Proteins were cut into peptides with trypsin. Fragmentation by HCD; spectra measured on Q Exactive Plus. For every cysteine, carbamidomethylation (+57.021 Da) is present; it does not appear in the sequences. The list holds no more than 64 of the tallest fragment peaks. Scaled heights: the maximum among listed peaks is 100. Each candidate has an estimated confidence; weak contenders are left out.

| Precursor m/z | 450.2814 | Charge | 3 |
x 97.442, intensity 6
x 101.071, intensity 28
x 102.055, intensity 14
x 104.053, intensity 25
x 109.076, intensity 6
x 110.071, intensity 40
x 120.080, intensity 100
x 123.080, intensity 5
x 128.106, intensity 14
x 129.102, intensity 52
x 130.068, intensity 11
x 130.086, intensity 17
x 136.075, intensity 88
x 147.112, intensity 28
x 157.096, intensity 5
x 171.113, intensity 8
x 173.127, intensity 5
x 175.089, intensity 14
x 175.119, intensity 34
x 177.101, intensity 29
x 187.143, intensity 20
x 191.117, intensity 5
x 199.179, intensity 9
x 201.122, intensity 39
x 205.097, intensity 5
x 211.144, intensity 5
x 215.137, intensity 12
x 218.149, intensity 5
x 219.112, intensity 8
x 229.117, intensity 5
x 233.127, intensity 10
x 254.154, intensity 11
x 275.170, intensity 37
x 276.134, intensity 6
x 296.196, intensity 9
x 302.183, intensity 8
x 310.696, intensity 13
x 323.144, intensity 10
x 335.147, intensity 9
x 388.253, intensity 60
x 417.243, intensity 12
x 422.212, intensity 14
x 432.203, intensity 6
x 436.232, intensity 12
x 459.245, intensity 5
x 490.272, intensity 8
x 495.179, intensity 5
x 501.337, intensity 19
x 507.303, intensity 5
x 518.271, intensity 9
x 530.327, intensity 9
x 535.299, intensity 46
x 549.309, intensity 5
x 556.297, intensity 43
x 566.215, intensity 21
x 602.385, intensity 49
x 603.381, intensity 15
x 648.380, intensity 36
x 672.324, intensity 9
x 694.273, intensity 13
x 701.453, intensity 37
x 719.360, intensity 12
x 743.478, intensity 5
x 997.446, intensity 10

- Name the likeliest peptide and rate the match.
  VGHQLIVTILGAK (secure, 99%)

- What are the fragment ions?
  imm Q: 101.071
imm H: 110.071
a2: 129.102
y1-NH3: 130.086
y1: 147.112
b2: 157.096
int. LG: 171.113
int. TI-CO: 187.143
y2-NH3: 201.122
int. TI: 215.137
y2: 218.149
y3: 275.170
int. GHQ: 323.144
y4: 388.253
b4: 422.212
int. GHQL: 436.232
y5: 501.337
a5: 507.303
b5-NH3: 518.271
b5: 535.299
y6: 602.385
b6: 648.380
y7: 701.453

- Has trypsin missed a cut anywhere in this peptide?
  No missed cleavages.

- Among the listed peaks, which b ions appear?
  b2, b4, b5 and b6.

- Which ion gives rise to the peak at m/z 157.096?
  The peak at m/z 157.096 is the ion b2, which here means the first 2 residues (VG), charge 1+.

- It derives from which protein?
  Regulating synaptic membrane exocytosis protein 2 (Rims2, Q9EQZ7), residues 827 to 839.